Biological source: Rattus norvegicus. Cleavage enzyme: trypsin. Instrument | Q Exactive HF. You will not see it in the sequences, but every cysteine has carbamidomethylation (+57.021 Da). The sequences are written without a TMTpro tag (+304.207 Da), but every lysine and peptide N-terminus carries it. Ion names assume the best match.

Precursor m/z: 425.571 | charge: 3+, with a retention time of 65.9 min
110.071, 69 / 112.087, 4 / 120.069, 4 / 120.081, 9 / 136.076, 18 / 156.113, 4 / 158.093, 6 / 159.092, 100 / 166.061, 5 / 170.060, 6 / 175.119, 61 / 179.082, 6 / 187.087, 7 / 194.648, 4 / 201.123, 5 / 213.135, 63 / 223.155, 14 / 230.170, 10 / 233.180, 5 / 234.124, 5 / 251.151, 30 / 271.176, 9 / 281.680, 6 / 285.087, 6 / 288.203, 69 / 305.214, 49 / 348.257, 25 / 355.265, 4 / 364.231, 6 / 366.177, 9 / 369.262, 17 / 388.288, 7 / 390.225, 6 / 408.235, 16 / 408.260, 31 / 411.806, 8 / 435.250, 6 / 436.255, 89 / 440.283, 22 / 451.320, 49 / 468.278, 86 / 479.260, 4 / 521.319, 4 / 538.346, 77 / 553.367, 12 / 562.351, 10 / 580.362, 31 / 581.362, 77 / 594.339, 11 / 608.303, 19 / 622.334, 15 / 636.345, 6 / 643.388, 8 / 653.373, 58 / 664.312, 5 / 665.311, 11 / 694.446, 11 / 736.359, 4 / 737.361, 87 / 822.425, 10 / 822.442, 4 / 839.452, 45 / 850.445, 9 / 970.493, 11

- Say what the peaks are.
  175.119: y1 | 288.203: y2 | 213.135: y3++ | 538.346: y4 | 653.373: y5 | 839.452: y6 | 436.255: b1 | 622.334: b2 | 737.361: b3 | 850.445: b4 | 158.093: y1-NH3 | 271.176: y2-NH3 | 408.235: y3-NH3 | 521.319: y4-NH3 | 636.345: y5-NH3 | 822.425: y6-NH3 | 408.260: a1 | 594.339: a2 | 223.155: internal-LH-CO | 251.151: internal-LH | 364.231: internal-LHL | 366.177: internal-DLH | 479.260: internal-DLHL | 110.071: immonium H | 112.087: immonium R-NH3 | 159.092: immonium W | 305.214: whole tag

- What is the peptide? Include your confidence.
  MWDLHLR
Confidence in the match: 99%
Not ruled out: none in contention

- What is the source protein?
  DmX-like protein 1 (Dmxl1, A0A8I5ZU67), residues 884 to 890.

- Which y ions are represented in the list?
  y1, y2, y3, y4, y5 and y6.

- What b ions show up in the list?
  b1, b2, b3 and b4.